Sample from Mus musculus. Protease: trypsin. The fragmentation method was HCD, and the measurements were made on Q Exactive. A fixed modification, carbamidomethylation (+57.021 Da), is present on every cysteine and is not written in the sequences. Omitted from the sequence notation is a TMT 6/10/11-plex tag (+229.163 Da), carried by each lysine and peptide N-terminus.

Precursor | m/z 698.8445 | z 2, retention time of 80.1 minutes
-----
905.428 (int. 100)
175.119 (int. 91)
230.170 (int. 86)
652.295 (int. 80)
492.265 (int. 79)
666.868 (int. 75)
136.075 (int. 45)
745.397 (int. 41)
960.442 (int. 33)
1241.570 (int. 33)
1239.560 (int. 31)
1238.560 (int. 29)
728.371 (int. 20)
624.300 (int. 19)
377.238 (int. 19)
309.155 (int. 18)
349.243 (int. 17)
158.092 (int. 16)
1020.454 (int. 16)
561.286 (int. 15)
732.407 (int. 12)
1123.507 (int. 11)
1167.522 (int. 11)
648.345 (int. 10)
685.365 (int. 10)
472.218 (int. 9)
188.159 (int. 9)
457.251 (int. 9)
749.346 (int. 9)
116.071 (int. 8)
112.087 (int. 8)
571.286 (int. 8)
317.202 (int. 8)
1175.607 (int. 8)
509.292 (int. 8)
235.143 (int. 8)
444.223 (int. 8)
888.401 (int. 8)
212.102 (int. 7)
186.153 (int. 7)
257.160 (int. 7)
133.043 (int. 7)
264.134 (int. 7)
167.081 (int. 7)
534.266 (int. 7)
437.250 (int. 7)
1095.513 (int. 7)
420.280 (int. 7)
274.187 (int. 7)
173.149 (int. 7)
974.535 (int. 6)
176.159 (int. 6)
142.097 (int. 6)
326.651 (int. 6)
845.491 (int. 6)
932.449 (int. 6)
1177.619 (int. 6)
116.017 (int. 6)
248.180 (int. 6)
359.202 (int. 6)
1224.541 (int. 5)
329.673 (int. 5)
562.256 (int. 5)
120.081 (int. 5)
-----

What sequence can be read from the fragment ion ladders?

Precursor at m/z 698.8445 and 2+, hence neutral mass 1395.674 Da.

y series, C-terminal end first, starting from the mass of water plus a proton (19.018):
y1 175.119: +156.101 = R
y2 274.187: +99.068 = V
y3 437.250: +163.063 = Y
y5 648.345: +211.095 = a gap that could be N + P
y6 745.397: +97.052 = P
y7 905.428: +160.031 = C(+57.02)
y8 1020.454: +115.026 = D
Remainder from the last y ion to MH+: 376.23 = F with the terminal +229.16

Stepping through the b ions from the N-terminus, beginning from a proton (1.007):
b1 377.238: +376.231 = F with the terminal +229.16
b2 492.265: +115.027 = D
b3 652.295: +160.030 = C(+57.02)
b4 749.346: +97.051 = P
b6 960.442: +211.096 = a gap that could be N + P
b7 1123.507: +163.065 = Y
MH+ minus water minus the last b ion: 255.16 = a gap that could be R + V

Combined: FDCP[211.096 Da]YVR. These steps give only the mass of each gap.

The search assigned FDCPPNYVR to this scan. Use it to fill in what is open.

211.096 Da is PN, whose residues add up to 211.096.
Whole peptide: calculated 1395.681 Da, measured 1395.674.

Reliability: firm
Ion assignments:
112.087 immonium R-NH3
120.081 immonium F
133.043 immonium C(cam)
136.075 immonium Y
158.092 y1-NH3
175.119 y1
212.102 internal PN
230.170 whole tag
257.160 y2-NH3
274.187 y2
309.155 internal PPN
349.243 a1
377.238 b1
437.250 y3
472.218 internal PPNY
492.265 b2
534.266 y4-NH3
571.286 internal PPNYV
624.300 a3
648.345 y5
652.295 b3
728.371 y6-NH3
745.397 y6
749.346 b4
888.401 y7-NH3
905.428 y7
932.449 a6
960.442 b6
1020.454 y8
1095.513 a7
1123.507 b7